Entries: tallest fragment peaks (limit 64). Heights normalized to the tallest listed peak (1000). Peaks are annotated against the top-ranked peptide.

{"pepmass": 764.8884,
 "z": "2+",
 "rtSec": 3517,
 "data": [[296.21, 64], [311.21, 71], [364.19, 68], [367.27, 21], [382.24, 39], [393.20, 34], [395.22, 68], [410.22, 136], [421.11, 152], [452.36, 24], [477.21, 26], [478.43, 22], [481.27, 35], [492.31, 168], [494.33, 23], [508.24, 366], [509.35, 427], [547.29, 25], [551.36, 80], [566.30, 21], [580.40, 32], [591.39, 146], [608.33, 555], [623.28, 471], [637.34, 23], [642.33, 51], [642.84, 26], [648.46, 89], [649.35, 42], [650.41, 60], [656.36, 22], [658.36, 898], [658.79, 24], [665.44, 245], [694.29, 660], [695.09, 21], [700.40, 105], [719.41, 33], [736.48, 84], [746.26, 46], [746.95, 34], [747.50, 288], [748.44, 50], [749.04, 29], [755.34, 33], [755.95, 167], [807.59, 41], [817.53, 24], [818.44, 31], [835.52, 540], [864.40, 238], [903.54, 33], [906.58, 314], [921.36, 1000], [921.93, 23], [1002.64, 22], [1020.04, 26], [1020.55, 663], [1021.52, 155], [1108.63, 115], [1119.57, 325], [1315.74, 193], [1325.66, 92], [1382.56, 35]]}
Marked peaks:
  311.21 b(3)
  364.19 y(3)
  382.24 a(4)
  393.20 b(4)-NH3
  410.22 b(4)
  421.11 y(4)
  481.27 a(5)
  492.31 b(5)-NH3
  508.24 y(5)
  509.35 b(5)
  551.36 y(12)-H2O++
  580.40 a(6)
  591.39 b(6)-NH3
  608.33 b(6)
  623.28 y(6)
  637.34 a(7)
  648.46 b(7)-NH3
  649.35 b(7)-NH3 isotope
  658.36 y(14)++
  665.44 b(7)
  694.29 y(7)
  736.48 a(8)
  747.50 b(8)-NH3
  748.44 b(8)-NH3 isotope
  755.95 parent-H2O++
  807.59 a(9)
  817.53 b(9)-H2O
  818.44 b(9)-NH3
  835.52 b(9)
  864.40 y(9)
  903.54 y(10)-H2O
  906.58 b(10)
  921.36 y(10)
  1020.55 y(11)
  1108.63 b(12)
  1119.57 y(12)
  1315.74 y(14)
  1325.66 b(14)
  1382.56 b(15)
Proposed peptides:
#1 VNPVVVGVAADSGC[Carbamidomethyl]GK 0.99
Modified residues: carbamidomethylation on C14; Molecular formula: C64H109N19O22S; Precursor mass error: -6.1 ppm; Cleavages seen: 13 of 15; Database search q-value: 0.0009; Neutral mass: 1527.762 Da

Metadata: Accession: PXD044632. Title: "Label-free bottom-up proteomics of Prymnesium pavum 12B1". In terms of species, the sample is from Prymnesium parvum. Sample details: strain: 12B1; material: lyophilized cell pellet; extract: tryptic peptides (urea/SDS lysate). Enzyme used for proteolysis: trypsin. Instrument: Orbitrap Fusion; fragmentation: CID. Expect fragment mass errors of up to 0.5 m/z.